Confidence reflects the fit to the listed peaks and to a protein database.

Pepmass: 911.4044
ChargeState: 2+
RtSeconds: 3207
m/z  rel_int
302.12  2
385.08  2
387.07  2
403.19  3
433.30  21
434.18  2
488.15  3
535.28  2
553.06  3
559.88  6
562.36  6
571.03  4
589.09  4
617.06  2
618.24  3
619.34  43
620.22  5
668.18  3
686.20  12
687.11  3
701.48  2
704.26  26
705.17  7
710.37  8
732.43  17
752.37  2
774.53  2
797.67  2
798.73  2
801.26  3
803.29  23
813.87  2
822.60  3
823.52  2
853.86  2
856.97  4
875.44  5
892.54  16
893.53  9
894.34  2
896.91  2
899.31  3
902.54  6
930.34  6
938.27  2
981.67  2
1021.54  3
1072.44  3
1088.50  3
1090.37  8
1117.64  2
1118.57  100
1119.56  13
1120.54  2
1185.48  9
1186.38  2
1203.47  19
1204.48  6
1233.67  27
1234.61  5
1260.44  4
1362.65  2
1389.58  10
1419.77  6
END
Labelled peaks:
ion	m/z
y2	433.30
y3	562.36
y4	619.34
y5	732.43
y6	892.54
y7	1021.54
y8	1118.57
y8++	559.88
y9	1233.67
y10	1362.65
y11	1419.77
y11++	710.37
y13++	803.29
b4	403.19
b6	589.09
b7	704.26
b8	801.26
b9	930.34
b10	1090.37
b11	1203.47
b12	1260.44
b13	1389.58
y6-NH3	875.44
b7-H2O	686.20
b10-H2O	1072.44
b11-H2O	1185.48
y2 13C	434.18
y4 13C	620.22
b7-H2O 13C	687.11
b7 13C	705.17
y6 13C	893.53
y8 13C	1119.56
b11-H2O 13C	1186.38
b11 13C	1204.48
y9 13C	1234.61
Best hit: TDGEGEDPEC(+57.02)LGEGK(+229.16) (0.99)
Mods: carbamidomethylation on C10 and a TMT 6/10/11-plex tag on K15; Intensity explained: 86%; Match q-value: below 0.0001; Source protein: Immunity-related GTPase family Q protein (IRGQ, Q8WZA9); Species: Homo sapiens; Precursor neutral mass: 1820.794 Da; Order not shown by the fragments: T1-D2, G3-E4, G14-K15

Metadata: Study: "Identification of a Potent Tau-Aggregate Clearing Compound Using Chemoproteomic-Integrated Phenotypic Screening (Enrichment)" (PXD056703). The analysed material came from Homo sapiens. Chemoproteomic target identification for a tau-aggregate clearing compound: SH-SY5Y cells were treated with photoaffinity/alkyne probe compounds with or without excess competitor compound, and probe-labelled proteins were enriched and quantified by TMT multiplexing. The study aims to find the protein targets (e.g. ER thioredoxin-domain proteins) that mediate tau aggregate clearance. The digest was prepared with trypsin. Peptides were fragmented with CID and the spectra were recorded on Orbitrap Fusion Lumos. Fragment tolerance: 0.5 m/z.